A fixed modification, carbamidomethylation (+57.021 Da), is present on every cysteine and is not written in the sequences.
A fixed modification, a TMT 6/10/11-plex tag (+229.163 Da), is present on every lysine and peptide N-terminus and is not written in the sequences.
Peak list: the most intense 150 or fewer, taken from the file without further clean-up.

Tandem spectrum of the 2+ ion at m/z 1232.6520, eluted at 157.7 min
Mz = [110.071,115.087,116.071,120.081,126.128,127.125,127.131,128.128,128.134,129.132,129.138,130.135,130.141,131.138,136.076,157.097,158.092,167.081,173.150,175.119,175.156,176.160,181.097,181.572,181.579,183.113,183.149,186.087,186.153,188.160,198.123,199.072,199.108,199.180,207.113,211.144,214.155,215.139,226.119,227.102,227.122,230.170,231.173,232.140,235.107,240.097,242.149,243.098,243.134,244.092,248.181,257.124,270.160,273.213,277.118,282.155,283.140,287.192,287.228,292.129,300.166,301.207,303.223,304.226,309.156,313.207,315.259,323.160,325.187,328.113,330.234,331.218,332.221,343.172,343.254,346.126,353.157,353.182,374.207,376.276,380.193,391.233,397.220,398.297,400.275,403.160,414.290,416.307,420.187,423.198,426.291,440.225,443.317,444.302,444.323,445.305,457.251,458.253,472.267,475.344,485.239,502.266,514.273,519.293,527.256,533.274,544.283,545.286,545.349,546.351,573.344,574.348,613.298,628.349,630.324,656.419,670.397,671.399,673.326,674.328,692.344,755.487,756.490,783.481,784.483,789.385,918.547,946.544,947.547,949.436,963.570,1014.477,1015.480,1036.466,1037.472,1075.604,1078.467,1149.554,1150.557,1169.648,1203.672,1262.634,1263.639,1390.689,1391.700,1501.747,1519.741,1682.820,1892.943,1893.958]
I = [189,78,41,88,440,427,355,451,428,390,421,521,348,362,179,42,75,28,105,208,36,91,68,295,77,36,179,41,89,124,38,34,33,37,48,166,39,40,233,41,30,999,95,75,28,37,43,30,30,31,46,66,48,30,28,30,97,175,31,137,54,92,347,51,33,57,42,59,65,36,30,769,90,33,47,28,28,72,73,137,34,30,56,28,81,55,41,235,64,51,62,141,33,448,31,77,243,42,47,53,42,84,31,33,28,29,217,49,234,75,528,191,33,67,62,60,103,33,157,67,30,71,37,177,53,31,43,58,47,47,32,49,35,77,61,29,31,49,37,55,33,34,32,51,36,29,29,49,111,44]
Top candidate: TLEPLYQQLLSFEESPQGR (prob. 99%)
Modifications: only the fixed ones | Calculated monoisotopic mass: 2463.2848 Da | Error: +1.9 ppm | Cleavages seen: 16 of 18 | Precursor neutral mass: 2463.289 Da | Order not shown by the fragments: F12-E13, P16-Q17
Interpreted peaks:
- 175.12: y1
- 232.14: y2
- 457.25: y4
- 544.28: y5
- 673.33: y6
- 949.44: y8
- 1036.47: y9
- 1149.55: y10
- 1262.63: y11
- 1390.69: y12
- 331.22: b1
- 444.30: b2
- 573.34: b3
- 670.40: b4
- 783.48: b5
- 946.54: b6
- 158.09: y1-NH3
- 343.17: y3-NH3
- 440.23: y4-NH3
- 527.26: y5-NH3
- 426.29: b2-H2O
- 303.22: a1
- 416.31: a2
- 545.35: a3
- 755.49: a5
- 918.55: a6
- 183.15: int PL-CO
- 186.09: int QG
- 198.12: int PQ-CO
- 199.11: int EP-CO
- 207.11: int SF-CO
- 211.14: int PL
- 214.16: int QL-CO
- 215.14: int LE-CO
- 226.12: int PQ
- 227.10: int EP
- 235.11: int SF
- 242.15: int QL
- 243.13: int LE
- 257.12: int QQ
- 277.12: int FE
- 283.14: int PQG
- 292.13: int YQ
- 328.11: int EES-H2O
- 346.13: int EES
- 374.21: int PLY
- 420.19: int YQQ
- 502.27: int PLYQ
- 533.27: int LYQQ
- 630.32: int PLYQQ
- 120.08: F immonium
- 136.08: Y immonium
- 230.17: tag ion
- 126.13: reporter
- 127.13: reporter
- 127.13: reporter
- 128.13: reporter
- 128.13: reporter
- 129.13: reporter
- 129.14: reporter
- 130.14: reporter
- 130.14: reporter
- 131.14: reporter
- 227.12: int PQ isotope
- 231.17: tag ion isotope
- 304.23: a1 isotope
- 332.22: b1 isotope
- 445.31: b2 isotope
- 458.25: y4 isotope
- 545.29: y5 isotope
- 546.35: a3 isotope
- 574.35: b3 isotope
- 671.40: b4 isotope
- 674.33: y6 isotope
- 756.49: a5 isotope
- 784.48: b5 isotope
- 947.55: b6 isotope
- 1037.47: y9 isotope
- 1150.56: y10 isotope
- 1263.64: y11 isotope
- 1391.70: y12 isotope

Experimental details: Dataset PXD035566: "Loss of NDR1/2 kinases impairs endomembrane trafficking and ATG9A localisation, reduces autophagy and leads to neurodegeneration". Origin (species): Mus musculus. The peptides come from proteins digested with trypsin. Fragment spectra were generated by HCD and measured on Orbitrap Eclipse.